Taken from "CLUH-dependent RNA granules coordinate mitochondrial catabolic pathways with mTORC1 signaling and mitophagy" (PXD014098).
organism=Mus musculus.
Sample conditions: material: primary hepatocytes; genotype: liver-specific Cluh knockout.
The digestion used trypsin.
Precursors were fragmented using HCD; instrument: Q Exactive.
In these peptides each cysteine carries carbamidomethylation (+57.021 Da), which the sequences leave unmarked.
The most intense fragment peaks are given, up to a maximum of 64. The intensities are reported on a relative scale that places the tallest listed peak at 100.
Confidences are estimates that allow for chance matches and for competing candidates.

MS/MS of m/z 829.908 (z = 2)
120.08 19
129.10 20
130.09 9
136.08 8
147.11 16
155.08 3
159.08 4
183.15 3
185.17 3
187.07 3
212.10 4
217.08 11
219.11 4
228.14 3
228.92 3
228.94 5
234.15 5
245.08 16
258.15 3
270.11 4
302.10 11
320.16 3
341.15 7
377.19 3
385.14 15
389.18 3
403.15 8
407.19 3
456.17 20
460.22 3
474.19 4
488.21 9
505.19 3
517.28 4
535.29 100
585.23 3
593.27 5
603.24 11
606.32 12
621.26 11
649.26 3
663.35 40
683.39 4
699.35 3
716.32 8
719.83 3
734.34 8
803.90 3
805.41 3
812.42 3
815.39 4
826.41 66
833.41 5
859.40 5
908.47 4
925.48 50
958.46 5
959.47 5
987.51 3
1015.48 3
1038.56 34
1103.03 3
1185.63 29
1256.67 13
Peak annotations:
  120.08 imm F
  129.10 y1-H2O
  130.09 y1-NH3
  136.08 imm Y
  147.11 y1
  155.08 internal PG
  159.08 internal GT
  187.07 internal EG
  217.08 a2
  219.11 internal AF
  234.15 y2
  245.08 b2
  302.10 b3
  320.16 internal TAF
  377.19 internal GTAF
  385.14 b4-H2O
  389.18 internal YGAP
  403.15 b4
  456.17 b5-H2O
  474.19 b5
  517.28 y5-H2O
  535.29 y5
  603.24 b6-H2O
  606.32 y6
  621.26 b6
  663.35 y7
  734.34 b7
  805.41 a8
  815.39 b8-H2O
  826.41 y8
  833.41 b8
  925.48 y9
  1038.56 y10
  1185.63 y11
  1256.67 y12
Peptide matches:
#1 DEGTAFLVYGAPGFSK (99%)
Modifications: none
Source protein: Cholinesterase (Bche, Q03311)
Protein's organism: Mus musculus
Measured neutral mass: 1657.801 Da